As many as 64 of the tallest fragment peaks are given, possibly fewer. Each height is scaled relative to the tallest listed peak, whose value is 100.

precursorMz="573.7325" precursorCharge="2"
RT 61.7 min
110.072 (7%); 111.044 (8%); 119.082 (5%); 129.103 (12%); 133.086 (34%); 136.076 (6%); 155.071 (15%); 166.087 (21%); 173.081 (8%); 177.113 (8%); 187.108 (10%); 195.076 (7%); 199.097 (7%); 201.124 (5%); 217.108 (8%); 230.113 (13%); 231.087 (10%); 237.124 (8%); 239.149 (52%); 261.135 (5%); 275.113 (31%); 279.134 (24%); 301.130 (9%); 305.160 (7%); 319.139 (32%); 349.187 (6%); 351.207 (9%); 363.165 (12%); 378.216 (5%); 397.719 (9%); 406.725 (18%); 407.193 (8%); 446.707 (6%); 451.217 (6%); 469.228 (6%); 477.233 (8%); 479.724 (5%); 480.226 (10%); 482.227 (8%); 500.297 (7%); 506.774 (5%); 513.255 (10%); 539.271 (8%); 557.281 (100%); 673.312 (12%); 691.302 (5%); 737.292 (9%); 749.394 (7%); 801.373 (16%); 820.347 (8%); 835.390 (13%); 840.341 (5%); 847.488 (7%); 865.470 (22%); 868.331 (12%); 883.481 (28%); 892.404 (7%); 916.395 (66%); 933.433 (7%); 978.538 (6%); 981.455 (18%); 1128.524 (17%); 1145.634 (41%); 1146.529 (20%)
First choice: YHSGYEMPY (90%)
Share of listed intensity explained: 7% | Bonds covered: 3 of 8
Matched peaks:
110.072 (7%) <immonium H>; 111.044 (8%) <?>; 119.082 (5%) <?>; 129.103 (12%) <?>; 133.086 (34%) <?>; 136.076 (6%) <immonium Y>; 155.071 (15%) <?>; 166.087 (21%) <?>; 173.081 (8%) <?>; 177.113 (8%) <?>; 187.108 (10%) <?>; 195.076 (7%) <?>; 199.097 (7%) <?>; 201.124 (5%) <?>; 217.108 (8%) <?>; 230.113 (13%) <?>; 231.087 (10%) <?>; 237.124 (8%) <?>; 239.149 (52%) <?>; 261.135 (5%) <?>; 275.113 (31%) <?>; 279.134 (24%) <y2>; 301.130 (9%) <b2>; 305.160 (7%) <?>; 319.139 (32%) <?>; 349.187 (6%) <?>; 351.207 (9%) <?>; 363.165 (12%) <?>; 378.216 (5%) <?>; 397.719 (9%) <?>; 406.725 (18%) <?>; 407.193 (8%) <?>; 446.707 (6%) <?>; 451.217 (6%) <?>; 469.228 (6%) <?>; 477.233 (8%) <?>; 479.724 (5%) <?>; 480.226 (10%) <?>; 482.227 (8%) <?>; 500.297 (7%) <?>; 506.774 (5%) <?>; 513.255 (10%) <?>; 539.271 (8%) <?>; 557.281 (100%) <?>; 673.312 (12%) <?>; 691.302 (5%) <?>; 737.292 (9%) <b6>; 749.394 (7%) <?>; 801.373 (16%) <?>; 820.347 (8%) <?>; 835.390 (13%) <?>; 840.341 (5%) <?>; 847.488 (7%) <?>; 865.470 (22%) <?>; 868.331 (12%) <b7>; 883.481 (28%) <?>; 892.404 (7%) <?>; 916.395 (66%) <?>; 933.433 (7%) <?>; 978.538 (6%) <?>; 981.455 (18%) <?>; 1128.524 (17%) <?>; 1145.634 (41%) <?>; 1146.529 (20%) <?>

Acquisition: organism=Homo sapiens. Sample conditions: material: primary tumor tissue (colon); clinical group: colorectal adenocarcinoma; extract: HLA class I peptides (W6/32 immunoprecipitation). The workflow contained no protease digestion step. The peptides were measured on Orbitrap Ascend.